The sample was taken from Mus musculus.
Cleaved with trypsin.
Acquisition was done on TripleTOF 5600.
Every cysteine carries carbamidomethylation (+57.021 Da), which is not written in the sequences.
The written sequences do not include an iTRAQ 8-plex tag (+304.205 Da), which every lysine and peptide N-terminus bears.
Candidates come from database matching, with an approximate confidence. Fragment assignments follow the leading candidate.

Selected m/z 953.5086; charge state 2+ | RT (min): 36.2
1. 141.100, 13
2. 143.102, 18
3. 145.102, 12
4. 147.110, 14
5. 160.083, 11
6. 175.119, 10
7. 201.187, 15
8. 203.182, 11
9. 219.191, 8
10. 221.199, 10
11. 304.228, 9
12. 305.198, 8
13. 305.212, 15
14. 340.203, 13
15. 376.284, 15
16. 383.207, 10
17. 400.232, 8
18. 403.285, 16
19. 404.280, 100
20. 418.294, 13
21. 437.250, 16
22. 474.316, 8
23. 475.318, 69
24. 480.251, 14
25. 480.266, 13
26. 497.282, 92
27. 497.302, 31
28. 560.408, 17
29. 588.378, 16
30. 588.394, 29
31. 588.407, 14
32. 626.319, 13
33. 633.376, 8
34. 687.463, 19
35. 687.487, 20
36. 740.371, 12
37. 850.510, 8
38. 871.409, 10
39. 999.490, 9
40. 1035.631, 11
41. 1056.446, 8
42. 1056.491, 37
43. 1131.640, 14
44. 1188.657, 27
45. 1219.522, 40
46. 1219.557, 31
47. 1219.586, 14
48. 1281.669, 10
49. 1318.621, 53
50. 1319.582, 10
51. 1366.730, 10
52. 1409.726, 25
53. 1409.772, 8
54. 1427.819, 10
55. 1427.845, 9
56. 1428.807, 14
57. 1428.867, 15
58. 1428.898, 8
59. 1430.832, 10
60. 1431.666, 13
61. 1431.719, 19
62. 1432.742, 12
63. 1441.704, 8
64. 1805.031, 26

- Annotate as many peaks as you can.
  175.119 (y1) | 305.212 (intact tag) | 376.284 (a1) | 383.207 (y4-NH3) | 400.232 (y4) | 404.280 (b1) | 475.318 (b2) | 480.251 (y5-NH3) | 497.282 (y5) | 560.408 (a3) | 588.407 (b3) | 626.319 (y6) | 687.463 (b4) | 740.371 (y7) | 871.409 (y8) | 1035.631 (b7) | 1056.491 (y10) | 1219.557 (y11) | 1318.621 (y12) | 1409.726 (b10) | 1431.719 (y13)

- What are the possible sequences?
  1. VALVYGQMNEPPGAR (99%)